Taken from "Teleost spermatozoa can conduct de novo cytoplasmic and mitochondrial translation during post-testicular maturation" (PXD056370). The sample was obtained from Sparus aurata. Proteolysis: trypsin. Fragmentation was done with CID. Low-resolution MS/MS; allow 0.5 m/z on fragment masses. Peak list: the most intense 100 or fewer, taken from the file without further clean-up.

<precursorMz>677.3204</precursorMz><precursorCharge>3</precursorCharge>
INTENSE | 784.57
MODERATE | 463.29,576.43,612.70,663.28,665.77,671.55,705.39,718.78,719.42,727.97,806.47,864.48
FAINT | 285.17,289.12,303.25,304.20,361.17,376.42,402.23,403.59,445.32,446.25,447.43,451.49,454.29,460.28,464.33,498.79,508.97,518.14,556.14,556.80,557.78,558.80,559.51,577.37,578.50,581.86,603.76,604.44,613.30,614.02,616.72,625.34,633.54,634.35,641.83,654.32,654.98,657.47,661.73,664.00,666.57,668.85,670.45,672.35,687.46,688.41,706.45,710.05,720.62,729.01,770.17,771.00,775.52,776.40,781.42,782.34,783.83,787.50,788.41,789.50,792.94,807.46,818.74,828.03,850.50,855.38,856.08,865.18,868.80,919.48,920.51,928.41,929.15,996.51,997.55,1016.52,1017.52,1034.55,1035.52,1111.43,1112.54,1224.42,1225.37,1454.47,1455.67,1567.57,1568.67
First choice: (tmt)-MTNGFSGADLTEIC(cam)QR selected as M+1
P(correct): 0.90
Next best: (ac)-M(ox)LC(cam)LM(ox)C(cam)LTTNSPTGK(tmt) (confidence 0.05)
Matched intensity: 44% | Bonds covered: 5 of 15 | Observed mass: 2028.939 Da (M+1 peak) | Order taken from the database: M1-T2, N3-L10, E12-I13, Q15-R16
Matched peaks under the best match: 303.25 is y2, 446.25 is y3-NH3, 447.43 is y3-NH3 M+1, 463.29 is y3, 464.33 is y3 M+1, 576.43 is y4 or b3, 612.70 is b10^2, 663.28 is b11^2, 705.39 is y5, 706.45 is y5 M+1, 784.57 is y14^2, 788.41 is y6-H2O, 806.47 is y6, 807.46 is y6 M+1